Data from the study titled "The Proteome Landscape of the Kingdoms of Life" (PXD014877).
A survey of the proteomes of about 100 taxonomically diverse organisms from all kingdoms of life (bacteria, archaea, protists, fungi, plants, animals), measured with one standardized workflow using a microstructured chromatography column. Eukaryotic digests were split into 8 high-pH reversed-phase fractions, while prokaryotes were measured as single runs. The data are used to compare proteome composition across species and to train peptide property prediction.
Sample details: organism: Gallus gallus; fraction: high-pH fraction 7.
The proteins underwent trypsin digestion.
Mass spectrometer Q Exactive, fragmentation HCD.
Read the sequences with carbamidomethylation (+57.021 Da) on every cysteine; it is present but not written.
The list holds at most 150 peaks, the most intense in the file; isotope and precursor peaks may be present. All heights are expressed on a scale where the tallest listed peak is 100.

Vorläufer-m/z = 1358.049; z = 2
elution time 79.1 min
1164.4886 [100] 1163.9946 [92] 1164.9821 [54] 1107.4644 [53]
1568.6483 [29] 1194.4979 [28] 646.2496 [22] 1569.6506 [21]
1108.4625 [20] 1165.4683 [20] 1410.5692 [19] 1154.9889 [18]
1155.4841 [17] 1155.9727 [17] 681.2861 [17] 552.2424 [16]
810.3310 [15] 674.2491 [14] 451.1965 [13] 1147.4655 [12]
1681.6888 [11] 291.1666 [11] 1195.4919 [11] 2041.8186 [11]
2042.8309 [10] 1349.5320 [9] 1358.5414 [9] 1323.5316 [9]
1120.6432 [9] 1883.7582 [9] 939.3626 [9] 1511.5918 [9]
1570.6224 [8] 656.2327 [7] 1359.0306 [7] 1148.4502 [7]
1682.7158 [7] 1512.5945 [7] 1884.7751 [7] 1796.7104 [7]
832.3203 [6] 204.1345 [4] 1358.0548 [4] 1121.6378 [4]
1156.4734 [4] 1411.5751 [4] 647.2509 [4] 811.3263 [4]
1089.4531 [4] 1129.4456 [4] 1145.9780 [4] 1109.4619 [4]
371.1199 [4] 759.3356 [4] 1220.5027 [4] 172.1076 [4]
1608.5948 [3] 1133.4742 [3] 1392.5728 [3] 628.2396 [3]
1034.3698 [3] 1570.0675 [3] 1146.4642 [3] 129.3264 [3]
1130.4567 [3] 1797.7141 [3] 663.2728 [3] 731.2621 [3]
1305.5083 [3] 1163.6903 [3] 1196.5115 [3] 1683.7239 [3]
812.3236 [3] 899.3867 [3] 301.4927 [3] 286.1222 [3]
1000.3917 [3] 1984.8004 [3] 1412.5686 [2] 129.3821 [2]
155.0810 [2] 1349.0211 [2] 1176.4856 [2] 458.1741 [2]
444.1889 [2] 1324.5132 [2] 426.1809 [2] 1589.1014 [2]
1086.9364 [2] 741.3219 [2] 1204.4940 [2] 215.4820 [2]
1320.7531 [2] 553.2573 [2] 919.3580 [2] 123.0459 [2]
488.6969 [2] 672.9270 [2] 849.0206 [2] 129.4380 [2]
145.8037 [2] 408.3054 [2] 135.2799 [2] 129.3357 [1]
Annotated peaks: 1164.4886 y23^2+ isotope | 1163.9946 y23^2+ | 1164.9821 y23^2+ 2nd isotope | 1107.4644 y10 | 1568.6483 y15 | 1194.4979 y11 | 646.2496 a7 | 1569.6506 y15 isotope | 1108.4625 y10 isotope | 1410.5692 y13 | 1154.9889 y23-H2O^2+ | 1155.4841 y23-H2O^2+ isotope | 681.2861 y6 | 552.2424 y5 | 810.3310 y7 | 674.2491 b7 | 451.1965 y4 | 1147.4655 b12 | 1681.6888 y16 | 291.1666 y3 | 1195.4919 y11 isotope | 2041.8186 y20 | 2042.8309 y20 isotope | 1349.5320 precursor-NH3^2+ | 1323.5316 y12 | 1883.7582 y18 | 939.3626 y8 | 1511.5918 y14 | 656.2327 b7-H2O | 1512.5945 y14 isotope | 1884.7751 y18 isotope | 832.3203 b9 | 204.1345 y2 | 1358.0548 precursor^2+ | 1411.5751 y13 isotope | 647.2509 a7 isotope | 1089.4531 y10-H2O | 1129.4456 b12-H2O | 1109.4619 y10 2nd isotope | 371.1199 b4-H2O | 1392.5728 b15 | 1034.3698 b11 | 1130.4567 b12-H2O isotope | 663.2728 y6-H2O | 731.2621 b8 | 1305.5083 b14 | 286.1222 PGM internal | 1984.8004 y19 | 1412.5686 y13 2nd isotope | 155.0810 PG internal | 1349.0211 precursor-H2O^2+ | 1176.4856 y11-H2O | 444.1889 PGMGT internal | 1086.9364 y21^2+ | 1204.4940 b13 | 919.3580 b10
Proposed peptides:
  GDSEPGMGTSDLGTSESPAEEETCSGK (99%)
Elemental formula: C105H167N29O51S2
Explained intensity: 80%
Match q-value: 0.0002
Source protein: Vitronectin (VTN, Q3ZBS7)
Position in protein: 129-155
Measured neutral mass: 2714.083 Da
Order not fixed by the main ion series: G1-E4, P5-G6, P18-A19, G26-K27